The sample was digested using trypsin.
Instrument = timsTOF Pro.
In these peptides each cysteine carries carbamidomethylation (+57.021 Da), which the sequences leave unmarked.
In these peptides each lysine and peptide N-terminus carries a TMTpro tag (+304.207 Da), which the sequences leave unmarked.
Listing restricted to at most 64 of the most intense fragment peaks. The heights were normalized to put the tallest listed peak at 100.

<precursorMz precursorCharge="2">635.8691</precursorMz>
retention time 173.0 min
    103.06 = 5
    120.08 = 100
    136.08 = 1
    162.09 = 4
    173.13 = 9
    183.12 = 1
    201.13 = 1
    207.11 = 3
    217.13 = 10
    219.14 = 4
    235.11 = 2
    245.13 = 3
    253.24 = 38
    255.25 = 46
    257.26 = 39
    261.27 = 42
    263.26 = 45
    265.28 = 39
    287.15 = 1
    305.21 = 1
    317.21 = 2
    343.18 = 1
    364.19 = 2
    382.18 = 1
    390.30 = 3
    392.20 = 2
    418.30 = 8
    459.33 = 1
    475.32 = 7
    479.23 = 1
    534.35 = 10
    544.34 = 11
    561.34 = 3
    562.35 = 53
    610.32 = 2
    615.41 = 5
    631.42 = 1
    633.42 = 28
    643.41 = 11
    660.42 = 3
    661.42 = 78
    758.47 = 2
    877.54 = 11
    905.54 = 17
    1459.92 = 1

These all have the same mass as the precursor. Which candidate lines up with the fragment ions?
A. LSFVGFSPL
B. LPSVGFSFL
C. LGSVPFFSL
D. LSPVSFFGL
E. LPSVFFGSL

The answer is LGSVPFFSL, option C.

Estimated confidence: 99%
Peak annotations: 120.08: imm F, 207.11: int(FS-CO), 217.13: int(PF-CO), 219.14: y2, 235.11: int(FS), 245.13: int(PF), 305.21: whole tag, 382.18: int(FFS), 390.30: a1, 392.20: int(PFF), 418.30: b1, 475.32: b2, 479.23: int(PFFS), 534.35: a3, 544.34: b3-H2O, 562.35: b3, 610.32: y5, 633.42: a4, 643.41: b4-H2O, 661.42: b4, 758.47: b5, 877.54: a6, 905.54: b6